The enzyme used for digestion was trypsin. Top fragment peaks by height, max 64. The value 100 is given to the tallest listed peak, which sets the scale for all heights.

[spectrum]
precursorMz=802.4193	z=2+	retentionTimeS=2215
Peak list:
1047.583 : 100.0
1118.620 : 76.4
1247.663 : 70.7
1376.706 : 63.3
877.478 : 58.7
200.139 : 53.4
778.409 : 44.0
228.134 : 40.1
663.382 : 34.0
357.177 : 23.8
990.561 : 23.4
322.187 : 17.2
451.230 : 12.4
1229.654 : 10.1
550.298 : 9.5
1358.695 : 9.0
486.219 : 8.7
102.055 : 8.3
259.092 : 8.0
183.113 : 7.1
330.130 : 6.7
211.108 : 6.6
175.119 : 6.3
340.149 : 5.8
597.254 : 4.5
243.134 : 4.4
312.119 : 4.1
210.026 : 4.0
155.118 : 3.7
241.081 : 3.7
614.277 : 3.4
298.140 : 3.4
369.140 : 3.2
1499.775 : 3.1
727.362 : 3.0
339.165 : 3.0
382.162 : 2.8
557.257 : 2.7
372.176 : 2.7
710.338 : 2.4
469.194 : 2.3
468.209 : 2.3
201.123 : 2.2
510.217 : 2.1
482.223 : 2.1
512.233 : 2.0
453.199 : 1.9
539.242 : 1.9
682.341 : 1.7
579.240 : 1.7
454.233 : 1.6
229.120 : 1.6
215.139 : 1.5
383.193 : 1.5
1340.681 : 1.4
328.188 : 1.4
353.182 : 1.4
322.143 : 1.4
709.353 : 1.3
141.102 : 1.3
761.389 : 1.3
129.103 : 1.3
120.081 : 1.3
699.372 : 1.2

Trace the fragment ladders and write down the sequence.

The neutral mass is 1602.824 Da for the 2+ precursor at m/z 802.4193.

Beginning at water plus a proton (19.018), read the y ions from the C-terminus:
y1 175.119: +156.101 = R
y2 322.187: +147.068 = F
y3 451.230: +129.043 = E
y4 550.298: +99.068 = V
y5 663.382: +113.084 = L/I
y6 778.409: +115.027 = D
y7 877.478: +99.069 = V
y8 990.561: +113.083 = L/I
y9 1047.583: +57.022 = G
y10 1118.620: +71.037 = A
y11 1247.663: +129.043 = E
y12 1376.706: +129.043 = E
Step from the final y ion to the whole peptide (MH+): 227.13 = a gap that fits A + R, or L/I + N, or Q + V (order open)

b series (read from the N-terminus; start 1.007, a proton):
b2 228.134: +227.127 = a gap that fits A + R, or L/I + N, or Q + V (order open)
b3 357.177: +129.043 = E
b4 486.219: +129.042 = E
b5 557.257: +71.038 = A
b6 614.277: +57.020 = G
b7 727.362: +113.085 = L/I

The steps fix {227.127}EEAGLVDLVEFR, where a mass stands for residues that they leave open. Mass does not tell L from I, so L stands for either.

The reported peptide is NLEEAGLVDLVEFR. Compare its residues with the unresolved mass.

227.127 Da is NL, whose residues add up to 227.127.
Total: 1602.825 Da calculated, 1602.824 Da from the precursor.

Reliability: 0.99
Fragment ions:
E immonium: 102.055
F immonium: 120.081
y_1: 175.119
a_2: 200.139
DL-CO internal: 201.123
b_2-NH3: 211.108
LE-CO internal: 215.139
b_2: 228.134
DL internal: 229.120
EE-H2O internal: 241.081
LE internal: 243.134
EE internal: 259.092
EEA-H2O internal: 312.119
y_2: 322.187
LVD internal: 328.188
EEA internal: 330.130
b_3-H2O: 339.165
b_3-NH3: 340.149
b_3: 357.177
LEE internal: 372.176
y_3: 451.230
b_4-H2O: 468.209
b_4-NH3: 469.194
b_4: 486.219
b_5-H2O: 539.242
y_4: 550.298
b_5: 557.257
b_6-NH3: 597.254
b_6: 614.277
y_5: 663.382
b_7-H2O: 709.353
b_7-NH3: 710.338
b_7: 727.362
y_6-NH3: 761.389
y_6: 778.409
y_7: 877.478
y_8: 990.561
y_9: 1047.583
y_10: 1118.620
y_11-H2O: 1229.654
y_11: 1247.663
y_12-H2O: 1358.695
y_12: 1376.706